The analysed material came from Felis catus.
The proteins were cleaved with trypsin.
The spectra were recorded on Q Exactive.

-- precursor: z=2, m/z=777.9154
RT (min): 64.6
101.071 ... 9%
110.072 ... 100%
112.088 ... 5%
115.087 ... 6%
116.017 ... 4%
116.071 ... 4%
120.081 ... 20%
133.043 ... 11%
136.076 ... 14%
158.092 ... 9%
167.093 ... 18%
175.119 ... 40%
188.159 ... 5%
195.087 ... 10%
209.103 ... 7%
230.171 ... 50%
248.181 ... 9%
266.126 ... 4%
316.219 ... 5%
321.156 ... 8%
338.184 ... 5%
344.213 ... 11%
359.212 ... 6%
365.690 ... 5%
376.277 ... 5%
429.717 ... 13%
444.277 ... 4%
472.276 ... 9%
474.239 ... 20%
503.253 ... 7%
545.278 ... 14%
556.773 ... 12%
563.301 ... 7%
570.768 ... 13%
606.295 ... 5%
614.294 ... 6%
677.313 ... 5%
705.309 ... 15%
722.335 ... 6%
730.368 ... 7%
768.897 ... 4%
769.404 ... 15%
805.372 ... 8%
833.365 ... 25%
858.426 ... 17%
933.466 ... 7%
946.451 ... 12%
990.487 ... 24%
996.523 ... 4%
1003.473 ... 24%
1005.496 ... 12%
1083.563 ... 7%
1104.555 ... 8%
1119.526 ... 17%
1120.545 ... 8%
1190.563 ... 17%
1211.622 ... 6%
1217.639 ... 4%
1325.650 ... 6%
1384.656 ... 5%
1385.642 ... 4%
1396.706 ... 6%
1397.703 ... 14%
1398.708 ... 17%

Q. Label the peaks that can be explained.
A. y1 (175.119), y2 (338.184), y8 (996.523), y9 (1083.563), y10 (1211.622), b1 (344.213), b2 (472.276), b5 (730.368), b6 (858.426), b7 (1005.496), b8 (1104.555), b9 (1217.639), y1-NH3 (158.092), y2-NH3 (321.156), a1 (316.219), a2 (444.277), p-H2O 2+ (768.897), p-NH3 2+ (769.404), imm. Q (101.071), imm. R-NH3 (112.088), imm. F (120.081), imm. Y (136.076), intact tag (230.171)

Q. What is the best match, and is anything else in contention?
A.
- (tmt)-NQSGNQFVLYR	high, 99%
Likely interfering peptide: (tmt)-EDAC(cam)QLGHAEGPC(cam)LGMVTR, 3+, precursor 777.37. Ions: b2 (474.239), b3 (545.278), y5 (563.301), b4 (705.309), b5 (833.365), y8 (933.466), b6 (946.451), y9 (990.487), b7 (1003.473), y10 (1119.526), y11 (1190.563), y13 (1384.656)